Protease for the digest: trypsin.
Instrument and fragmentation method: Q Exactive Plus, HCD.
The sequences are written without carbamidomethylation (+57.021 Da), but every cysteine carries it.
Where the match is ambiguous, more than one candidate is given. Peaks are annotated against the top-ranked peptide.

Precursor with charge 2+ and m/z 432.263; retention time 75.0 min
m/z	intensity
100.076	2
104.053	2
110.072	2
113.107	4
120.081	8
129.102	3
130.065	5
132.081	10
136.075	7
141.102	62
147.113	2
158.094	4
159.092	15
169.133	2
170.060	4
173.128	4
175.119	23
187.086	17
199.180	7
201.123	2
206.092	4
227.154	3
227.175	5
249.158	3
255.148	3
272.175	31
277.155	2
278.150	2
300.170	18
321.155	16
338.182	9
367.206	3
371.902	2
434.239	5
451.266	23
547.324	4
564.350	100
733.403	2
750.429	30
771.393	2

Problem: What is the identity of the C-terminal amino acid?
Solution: Arginine [R].

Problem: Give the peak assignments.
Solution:
y1 +R	175.119
y2 +Y	338.182
y3 +L	451.266
y4 +I	564.350
y1-NH3	158.094
y2-NH3	321.155
y3-NH3	434.239
y4-NH3	547.324
internal IL-CO	199.180
internal IL	227.175
internal LY-CO	249.158
internal LY	277.155
Imm-Y	136.075

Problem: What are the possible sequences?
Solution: KNGILYR, probability 0.85

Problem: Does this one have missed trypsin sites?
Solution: Yes, 1: after K1.

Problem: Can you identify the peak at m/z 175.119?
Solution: That's y1 at m/z 175.119, in other words the last residue (R), charge 1+.

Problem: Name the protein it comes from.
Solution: DNA (cytosine-5)-methyltransferase 1 (DNMT1, P26358), residues 928 to 934.